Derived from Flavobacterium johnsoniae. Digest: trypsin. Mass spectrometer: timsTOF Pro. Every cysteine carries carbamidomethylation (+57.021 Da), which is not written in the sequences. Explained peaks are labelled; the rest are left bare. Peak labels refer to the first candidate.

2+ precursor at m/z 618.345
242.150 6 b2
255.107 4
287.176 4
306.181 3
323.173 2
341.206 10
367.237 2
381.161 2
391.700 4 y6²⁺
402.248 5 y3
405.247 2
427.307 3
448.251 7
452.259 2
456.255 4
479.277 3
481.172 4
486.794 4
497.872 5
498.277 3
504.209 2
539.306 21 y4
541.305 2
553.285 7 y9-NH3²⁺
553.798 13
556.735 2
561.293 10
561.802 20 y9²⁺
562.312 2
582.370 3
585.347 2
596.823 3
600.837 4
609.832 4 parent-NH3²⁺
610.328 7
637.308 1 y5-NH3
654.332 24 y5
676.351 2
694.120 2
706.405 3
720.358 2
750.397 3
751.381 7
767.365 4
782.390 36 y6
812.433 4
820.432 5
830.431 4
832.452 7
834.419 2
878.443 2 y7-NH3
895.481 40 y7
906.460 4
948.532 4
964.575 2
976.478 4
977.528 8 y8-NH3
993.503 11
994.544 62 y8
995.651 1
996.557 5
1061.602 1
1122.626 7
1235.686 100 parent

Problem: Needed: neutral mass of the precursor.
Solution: A neutral mass of 1234.675 Da follows from (m/z − 1.00728) × 2.

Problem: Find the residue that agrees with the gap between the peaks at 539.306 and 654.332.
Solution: Gap 115.026: aspartate (D), residue mass 115.027.

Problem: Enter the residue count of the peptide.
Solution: A total of 10 residues.

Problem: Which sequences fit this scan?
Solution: LQVLQDHINR
ID confidence: high, 99%
Alternative assignments: none in contention

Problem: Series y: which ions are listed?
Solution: y3, y4, y5, y6, y7, y8 and y9.

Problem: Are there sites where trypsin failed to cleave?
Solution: No missed sites.

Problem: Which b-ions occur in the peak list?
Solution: b2.